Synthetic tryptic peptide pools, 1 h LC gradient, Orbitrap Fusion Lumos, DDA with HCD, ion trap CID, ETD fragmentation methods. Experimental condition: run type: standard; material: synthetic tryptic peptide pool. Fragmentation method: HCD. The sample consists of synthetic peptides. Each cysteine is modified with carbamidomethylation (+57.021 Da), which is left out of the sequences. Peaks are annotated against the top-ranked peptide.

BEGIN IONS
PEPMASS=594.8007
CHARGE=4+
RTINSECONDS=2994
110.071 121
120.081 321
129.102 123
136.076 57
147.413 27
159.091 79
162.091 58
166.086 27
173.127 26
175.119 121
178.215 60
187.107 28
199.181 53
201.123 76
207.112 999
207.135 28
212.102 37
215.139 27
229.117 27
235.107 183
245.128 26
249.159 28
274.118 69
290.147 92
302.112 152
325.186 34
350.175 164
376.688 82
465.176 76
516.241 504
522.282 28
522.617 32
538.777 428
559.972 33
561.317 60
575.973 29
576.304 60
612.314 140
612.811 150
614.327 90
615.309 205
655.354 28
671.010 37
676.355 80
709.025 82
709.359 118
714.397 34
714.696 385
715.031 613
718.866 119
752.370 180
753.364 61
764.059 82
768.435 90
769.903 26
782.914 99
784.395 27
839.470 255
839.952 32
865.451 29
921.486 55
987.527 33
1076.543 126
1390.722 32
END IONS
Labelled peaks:
175.12 → y1+ +R
290.15 → y2+ +D
516.24 → y4+ +PE
615.31 → y5+ +V
752.37 → y6+ +H
376.69 → y6++
865.45 → y7+ +L
1076.54 → y9+ +PN
538.78 → y9++
612.31 → y10++ +F
718.87 → y12++ +NV
782.91 → y13++ +K
522.28 → y13+++
559.97 → y14+++ +L
614.33 → y15+++ +Y
676.36 → y16+++ +W
714.70 → y17+++ +D
235.11 → b2+ +SF
207.11 → a2+
212.10 → int PN
245.13 → int FP
274.12 → int DW-CO
302.11 → int DW
325.19 → int PNL
465.18 → int DWY
561.32 → int PNLHV
110.07 → imm. H
120.08 → imm. F
136.08 → imm. Y
159.09 → imm. W
522.62 → y13+++ 13C
612.81 → y10++ 13C
715.03 → y17+++ 13C
753.36 → y6+ 13C
Best candidate: SFDWYLKNVFPNLHVPEDR
Reliability: very strong
PTMs: none
Calculated monoisotopic mass: 2375.1699 Da
Intensity explained: 77%
Bonds covered: 14 of 18
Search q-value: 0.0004